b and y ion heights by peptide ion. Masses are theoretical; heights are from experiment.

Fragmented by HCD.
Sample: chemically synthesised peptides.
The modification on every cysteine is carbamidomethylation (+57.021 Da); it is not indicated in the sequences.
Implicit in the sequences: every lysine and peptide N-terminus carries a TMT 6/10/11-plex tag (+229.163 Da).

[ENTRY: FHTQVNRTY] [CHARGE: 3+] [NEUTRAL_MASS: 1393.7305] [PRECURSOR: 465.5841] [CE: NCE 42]
m/z | intensità | assegnazione
182.081 | 8 | y1
257.652 | 18 | b2++
283.129 | 5 | y2
308.176 | 11 | b3++
372.206 | 4 | b4++
377.239 | 100 | b1
439.230 | 6 | y3
514.298 | 34 | b2
553.273 | 26 | y4
615.345 | 4 | b3
652.341 | 29 | y5
743.404 | 1 | b4
780.400 | 10 | y6
881.448 | 5 | y7
END

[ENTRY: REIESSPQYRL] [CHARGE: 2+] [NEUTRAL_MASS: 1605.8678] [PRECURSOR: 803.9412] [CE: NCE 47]
m/z | intensità | assegnazione
132.102 | 6 | y1
288.203 | 30 | y2
386.271 | 100 | b1
422.740 | 49 | b5++
466.256 | 50 | b6++
514.782 | 34 | b7++
515.314 | 54 | b2
578.812 | 51 | b8++
579.325 | 31 | y4
628.398 | 16 | b3
660.343 | 29 | b9++
676.378 | 51 | y5
757.441 | 54 | b4
763.410 | 19 | y6
844.473 | 25 | b5
850.442 | 44 | y7
931.505 | 41 | b6
979.484 | 53 | y8
1028.557 | 13 | b7
1092.568 | 20 | y9
1156.616 | 23 | b8
1221.611 | 19 | y10
END

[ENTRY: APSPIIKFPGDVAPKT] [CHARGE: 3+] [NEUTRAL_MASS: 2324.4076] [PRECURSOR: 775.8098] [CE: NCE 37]
m/z | intensità | assegnazione
301.207 | 100 | b1
398.260 | 4 | b2
477.323 | 3 | y2
485.292 | 18 | b3
574.376 | 91 | y3
583.389 | 58 | b7++
645.413 | 29 | y4
656.923 | 53 | b8++
695.429 | 13 | b5
733.960 | 4 | b10++
744.482 | 32 | y5
759.458 | 13 | y10++
791.474 | 55 | b11++
808.513 | 12 | b6
816.000 | 10 | y11++
841.008 | 12 | b12++
859.509 | 4 | y6
876.527 | 19 | b13++
916.530 | 5 | y7
921.069 | 17 | y13++
964.585 | 5 | y14++
1013.111 | 42 | y15++
1013.583 | 84 | y8
1160.651 | 14 | y9
1165.771 | 4 | b7
END

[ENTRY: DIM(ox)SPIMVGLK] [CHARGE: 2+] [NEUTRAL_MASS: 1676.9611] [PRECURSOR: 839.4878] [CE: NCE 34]
m/z | intensità | assegnazione
345.197 | 100 | b1
376.276 | 76 | y1
458.281 | 54 | b2
489.360 | 18 | y2
493.817 | 2 | y7++
546.381 | 80 | y3
605.317 | 19 | b3
645.450 | 28 | y4
692.349 | 16 | b4
776.490 | 23 | y5
889.574 | 3 | y6
902.485 | 6 | b6
986.627 | 30 | y7
1033.526 | 6 | b7
1073.659 | 12 | y8
1132.594 | 5 | b8
1189.616 | 2 | b9
1220.694 | 2 | y9
1302.700 | 1 | b10
END

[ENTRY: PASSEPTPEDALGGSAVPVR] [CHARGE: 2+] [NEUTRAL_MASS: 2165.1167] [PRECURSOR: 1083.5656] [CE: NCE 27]
m/z | intensità | assegnazione
175.119 | 15 | y1
371.240 | 37 | y3
398.260 | 25 | b2
470.309 | 4 | y4
485.292 | 23 | b3
541.346 | 2 | y5
572.324 | 17 | b4
628.378 | 2 | y6
685.399 | 4 | y7
701.367 | 100 | b5
742.421 | 8 | y8
798.419 | 4 | b6
855.505 | 4 | y9
899.467 | 21 | b7
926.542 | 65 | y10
1041.569 | 10 | y11
1125.562 | 8 | b9
1240.589 | 33 | b10
1267.664 | 10 | y13
1311.627 | 2 | b11
1424.711 | 2 | b12
1465.765 | 31 | y15
1594.807 | 2 | y16
1681.839 | 4 | y17
1768.871 | 2 | y18
1795.891 | 6 | b17
END

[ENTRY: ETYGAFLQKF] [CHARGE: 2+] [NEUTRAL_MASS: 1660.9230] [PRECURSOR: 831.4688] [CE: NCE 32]
m/z | intensità | assegnazione
359.213 | 100 | b1
460.260 | 66 | b2
523.344 | 69 | y2
623.324 | 40 | b3
651.403 | 57 | y3
680.345 | 43 | b4
748.929 | 88 | b9++
751.382 | 69 | b5
764.487 | 44 | y4
898.451 | 61 | b6
911.555 | 34 | y5
982.592 | 16 | y6
1011.535 | 38 | b7
1039.614 | 44 | y7
1139.593 | 31 | b8
1202.677 | 24 | y8
1303.725 | 36 | y9
END

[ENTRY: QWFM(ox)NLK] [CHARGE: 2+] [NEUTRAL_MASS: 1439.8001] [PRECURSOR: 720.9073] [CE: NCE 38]
m/z | intensità | assegnazione
358.229 | 100 | b1
376.276 | 46 | y1
489.360 | 17 | y2
544.308 | 44 | b2
603.403 | 25 | y3
691.377 | 33 | b3
750.438 | 3 | y4
838.412 | 2 | b4
897.507 | 4 | y5
952.455 | 4 | b5
1065.539 | 3 | b6
1083.586 | 4 | y6
END

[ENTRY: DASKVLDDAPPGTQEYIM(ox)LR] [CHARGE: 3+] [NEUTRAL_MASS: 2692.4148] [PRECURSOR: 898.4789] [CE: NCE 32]
m/z | intensità | assegnazione
175.119 | 5 | y1
345.197 | 6 | b1
416.234 | 1 | b2
430.766 | 4 | b4++
480.300 | 9 | b5++
536.842 | 10 | b6++
594.355 | 40 | b7++
612.308 | 4 | y10++
651.869 | 100 | b8++
660.834 | 28 | y11++
687.387 | 53 | b9++
711.386 | 2 | y5
735.914 | 16 | b10++
812.951 | 1 | b12++
840.428 | 1 | y6
863.475 | 4 | b13++
959.593 | 1 | b5
992.025 | 4 | b15++
1073.557 | 1 | b16++
1126.556 | 1 | y9
1187.704 | 1 | b7
1223.609 | 5 | y10
1302.731 | 5 | b8
1320.662 | 4 | y11
1373.768 | 7 | b9
1391.699 | 4 | y12
1506.726 | 1 | y13
END

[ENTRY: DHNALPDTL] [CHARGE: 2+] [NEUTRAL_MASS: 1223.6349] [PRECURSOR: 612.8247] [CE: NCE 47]
m/z | intensità | assegnazione
132.102 | 6 | y1
233.150 | 15 | y2
334.172 | 22 | b4++
345.197 | 54 | b1
348.177 | 3 | y3
445.229 | 3 | y4
482.256 | 100 | b2
596.299 | 81 | b3
667.336 | 33 | b4
780.420 | 3 | b5
END